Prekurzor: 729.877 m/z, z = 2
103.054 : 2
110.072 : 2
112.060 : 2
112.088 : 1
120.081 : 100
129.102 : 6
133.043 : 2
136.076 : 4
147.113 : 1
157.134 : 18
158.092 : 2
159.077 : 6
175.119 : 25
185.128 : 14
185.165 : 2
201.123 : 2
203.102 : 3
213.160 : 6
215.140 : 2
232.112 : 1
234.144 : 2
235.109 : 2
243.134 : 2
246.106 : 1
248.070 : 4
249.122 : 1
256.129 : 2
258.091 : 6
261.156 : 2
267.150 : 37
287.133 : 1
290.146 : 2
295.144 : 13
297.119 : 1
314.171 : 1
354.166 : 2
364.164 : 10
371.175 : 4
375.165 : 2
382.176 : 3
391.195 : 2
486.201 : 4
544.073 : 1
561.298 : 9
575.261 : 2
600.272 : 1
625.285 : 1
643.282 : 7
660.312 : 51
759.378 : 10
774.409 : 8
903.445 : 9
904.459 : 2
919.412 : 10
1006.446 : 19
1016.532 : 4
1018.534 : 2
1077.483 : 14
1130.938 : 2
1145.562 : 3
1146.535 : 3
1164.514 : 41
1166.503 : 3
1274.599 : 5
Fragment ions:
| m/z | ion |
|---|---|
| 175.119 | y(1)+ |
| 391.195 | y(3)+ |
| 561.298 | y(5)+ |
| 774.409 | y(7)+ |
| 903.445 | y(8)+ |
| 1016.532 | y(9)+ |
| 1145.562 | y(10)+ |
| 1274.599 | y(11)+ |
| 185.128 | b(2)+ |
| 314.171 | b(3)+ |
| 158.092 | y(1)-NH3+ |
| 287.133 | y(2)-NH3+ |
| 157.134 | a(2)+ |
| 112.088 | imm(R-NH3) |
Proposed peptides: {"ALEELENVGLSER": "99%"}
Modified residues: none
Calculated monoisotopic mass: 1457.7362 Da
Protein: Phosphonate-transporting ATPase (TPE_0414, S5ZS69)
Order not shown by the fragments: A1-L2, N7-V8, G9-L10, S11-E12

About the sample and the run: Conditions of this sample: organism: Treponema pedis; material: cell pellet. Proteins were digested with trypsin. Spectra were acquired on Q Exactive.